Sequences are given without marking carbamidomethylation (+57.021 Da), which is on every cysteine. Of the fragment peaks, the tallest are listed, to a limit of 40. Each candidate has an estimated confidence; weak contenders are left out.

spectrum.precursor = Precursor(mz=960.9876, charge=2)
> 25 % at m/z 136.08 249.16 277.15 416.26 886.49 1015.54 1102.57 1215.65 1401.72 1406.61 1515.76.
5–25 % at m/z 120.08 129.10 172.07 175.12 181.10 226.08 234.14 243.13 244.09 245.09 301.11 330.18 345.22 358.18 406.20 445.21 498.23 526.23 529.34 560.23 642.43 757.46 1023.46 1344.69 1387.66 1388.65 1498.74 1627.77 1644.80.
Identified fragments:
ion	m/z
y1	175.12
y3	345.22
y4	416.26
y5	529.34
y6	642.43
y7	757.46
y8	886.49
y9	1015.54
y10	1102.57
y11	1215.65
y12	1344.69
y13	1401.72
y14	1515.76
y15	1644.80
b2	277.15
b3	406.20
y14-NH3	1498.74
y15-NH3	1627.77
b5-NH3	560.23
a2	249.16
internal NG	172.07
internal EN-H2O	226.08
internal LE	243.13
internal EN	244.09
internal ENG	301.11
immonium Y	136.08
Putative peptide: YLENGELSEEDIIAGLR (very likely, 90%)
Error: +6.8 ppm; Share of listed intensity explained: 81%; Backbone bonds with an ion: 14 of 16; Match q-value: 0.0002; Stretches of unproven order: Y1-L2, G15-L16

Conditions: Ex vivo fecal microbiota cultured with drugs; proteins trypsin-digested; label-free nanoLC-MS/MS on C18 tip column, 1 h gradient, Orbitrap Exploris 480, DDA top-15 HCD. Conditions of this sample: organism: human gut metagenome; material: feces (ex vivo cultured gut microbiota). The enzyme used for digestion was trypsin. The peptide ions were fragmented by HCD; the mass spectrometer was Orbitrap Exploris 480.